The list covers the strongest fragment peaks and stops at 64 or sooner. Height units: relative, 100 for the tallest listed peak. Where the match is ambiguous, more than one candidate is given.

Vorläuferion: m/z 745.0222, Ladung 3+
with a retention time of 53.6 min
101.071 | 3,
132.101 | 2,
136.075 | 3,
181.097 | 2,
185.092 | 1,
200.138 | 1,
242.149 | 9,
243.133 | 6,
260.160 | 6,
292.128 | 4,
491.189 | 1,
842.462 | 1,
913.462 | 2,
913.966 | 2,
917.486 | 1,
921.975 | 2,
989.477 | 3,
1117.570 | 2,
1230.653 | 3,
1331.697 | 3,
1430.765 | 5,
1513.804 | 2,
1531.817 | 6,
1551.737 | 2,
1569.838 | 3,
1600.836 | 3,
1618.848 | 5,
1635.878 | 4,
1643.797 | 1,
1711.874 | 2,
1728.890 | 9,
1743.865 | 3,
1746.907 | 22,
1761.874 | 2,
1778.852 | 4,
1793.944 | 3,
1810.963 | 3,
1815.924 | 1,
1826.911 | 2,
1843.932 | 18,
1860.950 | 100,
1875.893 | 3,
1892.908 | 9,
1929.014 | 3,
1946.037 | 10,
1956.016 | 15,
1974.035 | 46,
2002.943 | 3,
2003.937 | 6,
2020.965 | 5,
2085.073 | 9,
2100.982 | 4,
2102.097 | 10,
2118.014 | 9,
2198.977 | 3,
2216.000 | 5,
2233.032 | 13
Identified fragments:
491.19 → y4
1551.74 → y13
1778.85 → y15 +NL
1892.91 → y16 +N
2020.97 → y17 +Q
2118.01 → y18 +P
1643.80 → b14
2100.98 → b18
1875.89 → y16-NH3
2002.94 → y17-H2O
2003.94 → y17-NH3
185.09 → a2
2233.03 → precursor
101.07 → immonium Q
Suggested sequence: DPQNNLVIFHRGDHVWDGN [very likely]
Mods: none
Molecular formula: C98H141N31O30
Calculated monoisotopic mass: 2232.0461 Da
Precursor mass error: -0.6 ppm
Explained intensity: 15%
Bonds covered: 8 of 18
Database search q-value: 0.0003
Source protein: Peptidyl-glycine alpha-amidating monooxygenase (PAM, P10731)
Protein positions: 520-538
Protein's organism: Bos taurus
Another precursor seems to contribute: YQQQGRLDKLTVTSQNLQL, charge 3, m/z 745.07; its peaks: y1 132.10, y2 260.16, b2 292.13, b8 989.48, b9 1117.57, b10 1230.65, b11 1331.70, b12 1430.77, b13 1531.82, b14 1618.85, b15 1746.91, b16 1860.95, b17 1974.04, b18 2102.10

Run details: The sample was prepared from Bos taurus. The peptides were measured without protease digestion.